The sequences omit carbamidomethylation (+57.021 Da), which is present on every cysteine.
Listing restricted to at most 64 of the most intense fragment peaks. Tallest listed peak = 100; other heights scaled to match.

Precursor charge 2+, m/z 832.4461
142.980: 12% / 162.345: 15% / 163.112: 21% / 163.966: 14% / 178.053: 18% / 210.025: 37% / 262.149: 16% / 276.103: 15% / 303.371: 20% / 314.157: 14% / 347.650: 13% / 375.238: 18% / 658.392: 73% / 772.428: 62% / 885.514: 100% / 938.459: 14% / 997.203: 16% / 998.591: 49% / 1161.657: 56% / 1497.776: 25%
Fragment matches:
- 262.149: y2 +SR
- 375.238: y3 +L
- 658.392: y6 +PSV
- 772.428: y7 +N
- 885.514: y8 +L
- 998.591: y9 +I
- 1161.657: y10 +Y
Rank 1: INAGM[Oxidation]YILNPSVLSR, 0.50 / INAGM[Oxidation]YLLNPSVLSR, 0.50
Leucine and isoleucine cannot be told apart here.
Neutral mass: 1662.878 Da

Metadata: Enzyme used for proteolysis: trypsin. Spectra from Q Exactive, fragmentation method HCD.